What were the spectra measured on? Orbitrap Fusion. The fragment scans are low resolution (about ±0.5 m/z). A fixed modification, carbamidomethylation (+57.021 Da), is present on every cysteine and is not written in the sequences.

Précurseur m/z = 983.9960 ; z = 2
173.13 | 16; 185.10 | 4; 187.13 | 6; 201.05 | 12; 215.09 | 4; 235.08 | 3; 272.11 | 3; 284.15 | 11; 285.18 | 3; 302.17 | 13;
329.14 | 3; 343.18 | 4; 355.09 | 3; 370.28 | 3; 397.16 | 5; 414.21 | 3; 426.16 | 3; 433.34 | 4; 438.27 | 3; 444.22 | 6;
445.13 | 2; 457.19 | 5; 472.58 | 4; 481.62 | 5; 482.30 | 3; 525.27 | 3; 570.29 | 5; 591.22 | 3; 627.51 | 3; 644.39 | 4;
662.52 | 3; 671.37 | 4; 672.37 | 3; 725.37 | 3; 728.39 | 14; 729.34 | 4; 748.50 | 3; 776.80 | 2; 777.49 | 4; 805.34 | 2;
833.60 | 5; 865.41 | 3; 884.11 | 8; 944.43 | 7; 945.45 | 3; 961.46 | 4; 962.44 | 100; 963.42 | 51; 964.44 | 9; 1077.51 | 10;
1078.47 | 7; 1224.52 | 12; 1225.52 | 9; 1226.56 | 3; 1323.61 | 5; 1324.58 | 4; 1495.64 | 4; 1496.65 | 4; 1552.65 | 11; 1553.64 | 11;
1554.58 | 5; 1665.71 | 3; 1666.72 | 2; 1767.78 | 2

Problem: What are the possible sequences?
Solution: TVTLGGDVFDPHGTLSGGAR[+10.0083]
Probability correct: 99%

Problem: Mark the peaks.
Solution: 173.13 [a2+] | 185.10 [y1+] | 201.05 [b2+] | 284.15 [b3-H2O+] | 302.17 [b3+] | 370.28 [y4+] | 397.16 [b4-H2O+] | 444.22 [a5+] | 457.19 [y5+] | 481.62 [y10++] | 570.29 [y6+] | 644.39 [b7+] | 662.52 [y13++] | 671.37 [y7+] | 725.37 [b8-H2O+] | 728.39 [y8+] | 729.34 [y8+ iso1] | 748.50 [y15++] | 776.80 [y16++] | 833.60 [y17++] | 865.41 [y9+] | 884.11 [y18++] | 944.43 [y10-H2O+] | 962.44 [y10+] | 963.42 [y10+ iso1] | 1077.51 [y11+] | 1078.47 [y11+ iso1] | 1224.52 [y12+] | 1225.52 [y12+ iso1] | 1323.61 [y13+] | 1324.58 [y13+ iso1] | 1495.64 [y15+] | 1496.65 [y15+ iso1] | 1552.65 [y16+] | 1553.64 [y16+ iso1] | 1665.71 [y17+] | 1666.72 [y17+ iso1]

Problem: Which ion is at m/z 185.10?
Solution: m/z 185.10 = y1+; the last residue (R), charge 1+.

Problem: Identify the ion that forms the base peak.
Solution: At m/z 962.44 the ion is y10+, which denotes the last 10 residues (PHGTLSGGAR), charge 1+.